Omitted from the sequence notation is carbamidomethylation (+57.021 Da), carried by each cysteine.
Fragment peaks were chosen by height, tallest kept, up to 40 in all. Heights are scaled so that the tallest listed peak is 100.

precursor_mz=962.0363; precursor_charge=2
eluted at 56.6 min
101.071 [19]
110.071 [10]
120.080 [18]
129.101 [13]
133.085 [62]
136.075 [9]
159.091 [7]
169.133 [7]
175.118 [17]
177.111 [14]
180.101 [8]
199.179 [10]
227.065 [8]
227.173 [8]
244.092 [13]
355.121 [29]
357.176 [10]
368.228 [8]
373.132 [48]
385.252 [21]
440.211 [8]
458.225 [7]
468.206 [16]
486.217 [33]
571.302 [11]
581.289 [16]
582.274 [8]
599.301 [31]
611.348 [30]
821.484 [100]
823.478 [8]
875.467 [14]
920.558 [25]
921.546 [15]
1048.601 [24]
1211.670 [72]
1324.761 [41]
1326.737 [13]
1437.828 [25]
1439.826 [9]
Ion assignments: {"101.071": "imm. Q", "136.075": "imm. Y", "175.118": "y1+", "199.179": "internal IL-CO", "227.065": "b2-H2O+", "227.173": "internal IL", "244.092": "internal DQ", "355.121": "b3-H2O+", "357.176": "internal DQI", "368.228": "y3-NH3+", "373.132": "b3+", "385.252": "y3+", "458.225": "a4+", "468.206": "b4-H2O+", "486.217": "b4+", "571.302": "a5+", "581.289": "b5-H2O+", "582.274": "b5-NH3+", "599.301": "b5+", "611.348": "y5+", "821.484": "y7+", "920.558": "y8+", "1048.601": "y9+", "1211.670": "y10+", "1324.761": "y11+", "1437.828": "y12+"}
Putative peptide: EDQILIYQVPIPEPLR
P(correct): 99%
Other possibilities: n/a
Molecular formula: C89H143N21O26
Explained intensity: 76%
Bond coverage: 10 of 15
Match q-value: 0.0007
Observed mass: 1922.058 Da

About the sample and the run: Digestion enzyme: trypsin. Spectra from Q Exactive HF-X.